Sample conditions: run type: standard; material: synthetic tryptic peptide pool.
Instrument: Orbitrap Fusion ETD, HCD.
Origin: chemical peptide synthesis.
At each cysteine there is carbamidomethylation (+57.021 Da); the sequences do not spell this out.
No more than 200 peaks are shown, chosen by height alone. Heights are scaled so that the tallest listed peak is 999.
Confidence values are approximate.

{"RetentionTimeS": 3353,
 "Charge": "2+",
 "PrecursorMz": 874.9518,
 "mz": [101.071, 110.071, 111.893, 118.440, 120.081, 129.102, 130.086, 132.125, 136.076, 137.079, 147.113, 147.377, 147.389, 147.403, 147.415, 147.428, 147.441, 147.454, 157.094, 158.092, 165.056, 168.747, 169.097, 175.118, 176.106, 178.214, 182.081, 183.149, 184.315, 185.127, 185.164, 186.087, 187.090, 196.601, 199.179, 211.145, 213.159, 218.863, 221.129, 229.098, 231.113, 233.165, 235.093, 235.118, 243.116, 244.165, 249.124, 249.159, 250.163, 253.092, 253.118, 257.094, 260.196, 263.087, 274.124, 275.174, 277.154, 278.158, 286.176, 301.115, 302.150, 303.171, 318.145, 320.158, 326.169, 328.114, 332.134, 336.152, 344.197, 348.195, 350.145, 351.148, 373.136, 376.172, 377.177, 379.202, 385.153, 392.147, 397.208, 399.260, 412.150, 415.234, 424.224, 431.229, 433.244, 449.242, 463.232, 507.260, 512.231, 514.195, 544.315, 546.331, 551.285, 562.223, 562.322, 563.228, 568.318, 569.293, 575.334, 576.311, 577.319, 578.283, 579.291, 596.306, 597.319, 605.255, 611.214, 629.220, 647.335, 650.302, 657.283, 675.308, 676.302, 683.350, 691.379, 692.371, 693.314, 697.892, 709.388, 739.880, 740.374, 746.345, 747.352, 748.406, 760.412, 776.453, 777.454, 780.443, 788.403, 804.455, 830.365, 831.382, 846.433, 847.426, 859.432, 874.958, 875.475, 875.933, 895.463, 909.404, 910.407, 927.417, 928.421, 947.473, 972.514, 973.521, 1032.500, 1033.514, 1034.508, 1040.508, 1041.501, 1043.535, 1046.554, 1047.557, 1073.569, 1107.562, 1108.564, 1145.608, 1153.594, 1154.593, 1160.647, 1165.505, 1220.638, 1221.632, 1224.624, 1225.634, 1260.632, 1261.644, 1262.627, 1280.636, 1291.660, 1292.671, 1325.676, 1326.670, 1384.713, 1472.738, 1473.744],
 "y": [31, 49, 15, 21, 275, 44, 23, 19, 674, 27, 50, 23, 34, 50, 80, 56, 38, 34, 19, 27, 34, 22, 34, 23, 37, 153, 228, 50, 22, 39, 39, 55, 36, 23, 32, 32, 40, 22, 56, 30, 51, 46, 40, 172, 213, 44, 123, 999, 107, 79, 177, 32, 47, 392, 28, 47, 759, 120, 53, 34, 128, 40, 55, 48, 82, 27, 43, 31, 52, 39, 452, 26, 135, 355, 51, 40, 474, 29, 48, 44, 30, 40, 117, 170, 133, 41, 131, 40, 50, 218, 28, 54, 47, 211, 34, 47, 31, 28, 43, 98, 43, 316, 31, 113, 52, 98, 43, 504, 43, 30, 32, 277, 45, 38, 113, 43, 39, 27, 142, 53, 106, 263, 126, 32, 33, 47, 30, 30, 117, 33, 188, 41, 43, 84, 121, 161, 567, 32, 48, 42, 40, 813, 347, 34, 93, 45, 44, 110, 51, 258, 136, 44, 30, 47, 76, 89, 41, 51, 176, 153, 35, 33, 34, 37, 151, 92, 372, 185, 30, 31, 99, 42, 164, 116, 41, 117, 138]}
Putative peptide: YLFTALLPHDPDLAY
Estimated probability: 99%
Chemical formula: C85H121N17O23 | Backbone bonds with an ion: 11 of 14 | Measured neutral mass: 1747.889 Da | Peptide ends: one end was not made by the enzyme
Peak assignments:
mz,ion
182.081,y1
253.118,y2
578.283,y5
693.314,y6
830.365,y7
927.417,y8
1040.508,y9
1153.594,y10
1224.624,y11
1325.676,y12
1472.738,y13
277.154,b2
424.224,b3
596.306,b5
709.388,b6
348.195,y3-H2O
675.308,y6-H2O
909.404,y8-H2O
507.260,b4-H2O
691.379,b6-H2O
804.455,b7-H2O
683.350,b12-H2O^2
739.880,b13-H2O^2
249.159,a2
568.318,a5
874.958,p^2
183.149,internal LP-CO
185.127,internal AL
211.145,internal LP
221.129,internal FT-CO
231.113,internal FT-H2O
235.118,internal PH
249.124,internal FT
253.092,internal HD
286.176,internal TAL
302.150,internal FTA-H2O
320.158,internal FTA
326.169,internal PDL
328.114,internal DPD
350.145,internal PHD
397.208,internal PDLA
399.260,internal TALL
433.244,internal LFTA
463.232,internal LPHD
562.223,internal PHDPD
110.071,H immonium
120.081,F immonium
136.076,Y immonium
137.079,Y immonium iso1
250.163,a2 iso1
278.158,b2 iso1
351.148,internal PHD iso1
563.228,internal PHDPD iso1
579.291,y5 iso1
597.319,b5 iso1
676.302,y6-H2O iso1
692.371,b6-H2O iso1
831.382,y7 iso1
910.407,y8-H2O iso1
928.421,y8 iso1
1041.501,y9 iso1
1154.593,y10 iso1
1225.634,y11 iso1
1326.670,y12 iso1
1473.744,y13 iso1